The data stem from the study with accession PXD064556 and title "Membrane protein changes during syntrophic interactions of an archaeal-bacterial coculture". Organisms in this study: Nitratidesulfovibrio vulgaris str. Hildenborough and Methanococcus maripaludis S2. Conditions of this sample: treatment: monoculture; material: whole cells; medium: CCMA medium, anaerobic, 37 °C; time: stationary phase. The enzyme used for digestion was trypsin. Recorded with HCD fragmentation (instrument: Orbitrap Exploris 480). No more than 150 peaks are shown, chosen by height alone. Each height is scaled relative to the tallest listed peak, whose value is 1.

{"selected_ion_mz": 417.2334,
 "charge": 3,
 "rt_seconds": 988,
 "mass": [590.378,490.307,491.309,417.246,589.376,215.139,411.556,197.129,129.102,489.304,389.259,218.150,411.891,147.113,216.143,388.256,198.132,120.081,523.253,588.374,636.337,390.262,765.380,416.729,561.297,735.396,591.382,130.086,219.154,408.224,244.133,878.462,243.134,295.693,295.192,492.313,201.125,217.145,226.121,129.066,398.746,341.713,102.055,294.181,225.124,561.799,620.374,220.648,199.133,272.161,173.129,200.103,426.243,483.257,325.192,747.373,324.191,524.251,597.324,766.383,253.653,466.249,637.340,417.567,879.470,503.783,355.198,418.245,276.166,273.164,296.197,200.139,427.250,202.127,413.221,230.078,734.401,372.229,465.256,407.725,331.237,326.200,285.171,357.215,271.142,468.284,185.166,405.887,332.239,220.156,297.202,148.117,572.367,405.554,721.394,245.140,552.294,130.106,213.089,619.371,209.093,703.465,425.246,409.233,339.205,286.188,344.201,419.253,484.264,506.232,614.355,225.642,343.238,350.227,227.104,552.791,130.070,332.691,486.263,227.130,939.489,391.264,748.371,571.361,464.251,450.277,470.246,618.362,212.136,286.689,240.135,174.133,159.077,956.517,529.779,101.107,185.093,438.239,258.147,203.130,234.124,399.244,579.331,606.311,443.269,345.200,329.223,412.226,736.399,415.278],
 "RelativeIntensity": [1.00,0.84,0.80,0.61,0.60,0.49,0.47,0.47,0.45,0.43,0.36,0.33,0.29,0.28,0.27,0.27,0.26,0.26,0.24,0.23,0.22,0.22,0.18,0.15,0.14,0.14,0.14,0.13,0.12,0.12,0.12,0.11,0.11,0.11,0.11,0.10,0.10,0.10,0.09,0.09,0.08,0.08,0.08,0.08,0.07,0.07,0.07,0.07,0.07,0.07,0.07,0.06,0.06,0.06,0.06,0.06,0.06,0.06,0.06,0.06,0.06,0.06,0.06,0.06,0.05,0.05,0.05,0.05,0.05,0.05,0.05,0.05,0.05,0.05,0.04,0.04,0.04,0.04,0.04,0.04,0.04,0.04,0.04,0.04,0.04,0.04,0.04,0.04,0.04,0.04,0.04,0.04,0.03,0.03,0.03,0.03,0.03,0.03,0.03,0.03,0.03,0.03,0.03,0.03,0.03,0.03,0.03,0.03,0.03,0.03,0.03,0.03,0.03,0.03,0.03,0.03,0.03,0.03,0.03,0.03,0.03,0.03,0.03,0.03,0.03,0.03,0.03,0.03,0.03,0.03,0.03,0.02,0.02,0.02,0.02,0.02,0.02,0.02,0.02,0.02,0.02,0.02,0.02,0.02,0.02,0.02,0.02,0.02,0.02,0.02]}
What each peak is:
ion	m/z
y1 +K	147.113
y2 +F	294.181
y3 +N	408.224
y4 +D	523.253
y5 +L	636.337
y6 +E	765.380
y7 +I	878.462
y8 2+ +K	503.783
y9 2+ +D	561.297
b2 +KD	244.133
b3 +K	372.229
b5 +IE	614.355
b8 +LDN	956.517
b9 2+ +F	552.294
y1-H2O	129.102
y1-NH3	130.086
y4-NH3	506.232
y6-H2O	747.373
b2-H2O	226.121
b2-NH3	227.104
b3-NH3	355.198
b4-NH3	468.284
b5-NH3	597.324
b7-NH3 2+	413.221
b8-NH3	939.489
b8-NH3 2+	470.246
a1	101.107
parent-NH3 3+	411.556
DKI internal	357.215
immonium E	102.055
immonium F	120.081
y1-H2O M+1	130.106
y1 M+1	148.117
parent-NH3 3+ M+1	411.891
parent-NH3 3+ M+2	412.226
y4 M+1	524.251
b9 2+ M+1	552.791
y9 2+ M+1	561.799
y5 M+1	637.340
y6-H2O M+1	748.371
y6 M+1	766.383
y7 M+1	879.470
Likeliest peptide: KDKIELDNFK - 0.99
Chemical formula: C56H92N14O18
Calculated mass: 1248.6714 Da
Share of listed intensity explained: 27%
Cleavages seen: 9 of 9
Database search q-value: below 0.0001
Species: Methanococcus maripaludis
Likely interfering peptide: EIVTGLAK [z=2] - y2 218.150, b2 243.134, y3 331.237, y4 388.256, y5 489.304, y6 588.374